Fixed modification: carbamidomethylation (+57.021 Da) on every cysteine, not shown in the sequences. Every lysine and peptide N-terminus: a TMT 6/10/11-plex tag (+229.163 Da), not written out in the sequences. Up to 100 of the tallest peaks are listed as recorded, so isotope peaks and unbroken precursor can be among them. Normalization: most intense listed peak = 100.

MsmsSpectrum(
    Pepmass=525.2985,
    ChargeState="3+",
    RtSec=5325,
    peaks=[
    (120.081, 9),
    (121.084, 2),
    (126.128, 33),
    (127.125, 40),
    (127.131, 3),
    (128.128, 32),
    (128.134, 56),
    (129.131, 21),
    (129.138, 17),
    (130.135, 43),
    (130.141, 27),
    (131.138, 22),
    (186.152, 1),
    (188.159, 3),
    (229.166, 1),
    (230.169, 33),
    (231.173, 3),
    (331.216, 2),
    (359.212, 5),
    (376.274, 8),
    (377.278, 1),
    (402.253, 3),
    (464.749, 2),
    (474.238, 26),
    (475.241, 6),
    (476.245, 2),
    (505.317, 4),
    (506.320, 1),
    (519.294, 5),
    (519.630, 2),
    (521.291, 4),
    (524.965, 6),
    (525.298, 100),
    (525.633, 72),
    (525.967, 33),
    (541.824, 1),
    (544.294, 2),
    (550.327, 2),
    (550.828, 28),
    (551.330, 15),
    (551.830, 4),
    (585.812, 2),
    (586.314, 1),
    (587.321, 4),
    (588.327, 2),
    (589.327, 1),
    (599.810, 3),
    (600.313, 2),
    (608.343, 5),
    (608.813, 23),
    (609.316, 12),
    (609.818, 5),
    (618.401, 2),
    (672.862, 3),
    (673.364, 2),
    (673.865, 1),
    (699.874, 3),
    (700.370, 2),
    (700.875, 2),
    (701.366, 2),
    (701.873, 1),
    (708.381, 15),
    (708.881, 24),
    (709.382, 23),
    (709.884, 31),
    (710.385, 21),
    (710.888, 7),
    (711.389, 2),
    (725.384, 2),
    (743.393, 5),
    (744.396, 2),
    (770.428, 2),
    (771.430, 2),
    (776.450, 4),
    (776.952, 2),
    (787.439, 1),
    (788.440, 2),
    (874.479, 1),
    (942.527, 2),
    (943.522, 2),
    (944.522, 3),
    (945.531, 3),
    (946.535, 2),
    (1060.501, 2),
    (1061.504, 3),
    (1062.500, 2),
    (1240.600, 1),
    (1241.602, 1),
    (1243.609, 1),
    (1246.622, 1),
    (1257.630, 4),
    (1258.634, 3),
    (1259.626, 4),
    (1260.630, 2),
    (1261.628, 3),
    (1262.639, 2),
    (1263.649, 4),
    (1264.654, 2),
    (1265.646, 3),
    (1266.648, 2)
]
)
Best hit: none found

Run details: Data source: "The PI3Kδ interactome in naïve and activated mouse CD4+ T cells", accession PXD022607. Material from Mus musculus was analysed. Experimental condition: material: CD4+ T cell blasts; extract: streptavidin affinity purification; mixed: p110δ-AviTag vs control pull-down, unstimulated vs TCR-stimulated. The peptides result from digestion with trypsin. The measurements used Q Exactive Plus as the mass spectrometer and HCD for fragmentation.